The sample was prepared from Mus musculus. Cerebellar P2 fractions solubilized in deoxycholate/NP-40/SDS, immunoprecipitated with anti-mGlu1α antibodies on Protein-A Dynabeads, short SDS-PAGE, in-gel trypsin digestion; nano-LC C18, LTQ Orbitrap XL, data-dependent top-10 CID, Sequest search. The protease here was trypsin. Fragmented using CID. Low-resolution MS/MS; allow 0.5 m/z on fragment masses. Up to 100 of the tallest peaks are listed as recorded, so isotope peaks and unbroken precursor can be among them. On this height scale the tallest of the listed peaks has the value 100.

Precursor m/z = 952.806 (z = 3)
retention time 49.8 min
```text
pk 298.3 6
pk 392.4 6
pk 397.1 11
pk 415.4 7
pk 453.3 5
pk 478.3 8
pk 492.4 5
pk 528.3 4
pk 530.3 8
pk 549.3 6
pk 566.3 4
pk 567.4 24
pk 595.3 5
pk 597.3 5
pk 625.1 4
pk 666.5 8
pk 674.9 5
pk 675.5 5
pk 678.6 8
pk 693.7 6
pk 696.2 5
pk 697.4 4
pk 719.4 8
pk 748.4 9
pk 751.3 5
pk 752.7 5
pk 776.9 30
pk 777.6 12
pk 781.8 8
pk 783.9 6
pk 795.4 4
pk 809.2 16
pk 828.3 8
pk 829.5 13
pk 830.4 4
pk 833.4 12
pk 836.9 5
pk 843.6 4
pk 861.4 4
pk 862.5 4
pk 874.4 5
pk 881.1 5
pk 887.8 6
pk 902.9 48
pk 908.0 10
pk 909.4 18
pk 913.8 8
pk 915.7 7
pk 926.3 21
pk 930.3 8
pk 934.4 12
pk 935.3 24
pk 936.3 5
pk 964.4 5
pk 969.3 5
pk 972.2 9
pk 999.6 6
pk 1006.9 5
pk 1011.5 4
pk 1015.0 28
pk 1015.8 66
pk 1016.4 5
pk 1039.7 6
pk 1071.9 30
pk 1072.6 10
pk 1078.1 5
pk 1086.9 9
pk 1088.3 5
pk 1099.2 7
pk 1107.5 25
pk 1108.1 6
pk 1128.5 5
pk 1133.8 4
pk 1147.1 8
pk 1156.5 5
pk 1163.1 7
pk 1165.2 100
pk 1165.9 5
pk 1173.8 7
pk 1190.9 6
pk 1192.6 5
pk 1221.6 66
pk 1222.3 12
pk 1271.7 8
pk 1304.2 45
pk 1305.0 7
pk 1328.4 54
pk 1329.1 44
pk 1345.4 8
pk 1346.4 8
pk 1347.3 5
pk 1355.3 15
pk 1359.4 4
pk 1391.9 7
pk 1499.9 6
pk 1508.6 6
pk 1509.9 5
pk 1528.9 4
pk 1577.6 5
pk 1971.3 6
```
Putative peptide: SIDVLDALSNYLGFNYEIYVAPDHK - secure, 99%
Mods: none | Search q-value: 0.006 | Source protein: Glutamate receptor ionotropic, delta-2 (Grid2, Q61625) | Protein positions: 471-495 | Neutral mass: 2855.396 Da | Stretches of unproven order: S1-I2, D3-V4, N10-Y11, F14-I18, A21-K25
Peak assignments: 567.4: y5; 666.5: y6; 829.5: y7; 748.4: y12++; 776.9: y13++; 833.4: y14++; 972.2: y16++; 1015.8: y17++; 1071.9: y18++; 1107.5: y19++; 1165.2: y20++; 1221.6: y21++; 1328.4: y23++; 528.3: b5; 1015.0: b18++; 478.3: y4-H2O; 549.3: y5-H2O; 397.1: b4-H2O; 1011.5: b10-NH3; 830.4: y7 iso1